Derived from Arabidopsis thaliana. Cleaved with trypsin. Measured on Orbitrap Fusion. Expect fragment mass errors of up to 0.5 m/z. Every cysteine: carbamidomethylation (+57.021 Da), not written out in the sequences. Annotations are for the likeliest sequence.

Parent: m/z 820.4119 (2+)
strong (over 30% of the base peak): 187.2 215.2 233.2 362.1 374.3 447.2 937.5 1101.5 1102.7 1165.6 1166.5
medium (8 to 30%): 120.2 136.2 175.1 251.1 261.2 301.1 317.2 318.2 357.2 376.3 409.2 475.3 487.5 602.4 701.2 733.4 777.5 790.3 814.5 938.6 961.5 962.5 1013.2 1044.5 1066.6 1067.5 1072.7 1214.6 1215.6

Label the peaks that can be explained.
175.1 y1 +R
487.5 y4 +ALQ
602.4 y5 +D
733.4 y6 +M
937.5 y8 +GF
1066.6 y9 +E
1165.6 y10 +V
376.3 b3 +IDF
475.3 b4 +V
447.2 a4
120.2 imm. F
938.6 y8 M+1
1067.5 y9 M+1
1166.5 y10 M+1

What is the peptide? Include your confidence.
- IDFVVEGFMDALQR | 98%

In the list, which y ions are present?
y1, y4, y5, y6, y8, y9 and y10.

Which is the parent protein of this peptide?
Plant UBX domain-containing protein 10 (PUX10, Q9M0N1), residues 183 to 196; the same sequence is also encoded elsewhere (other genes: 3).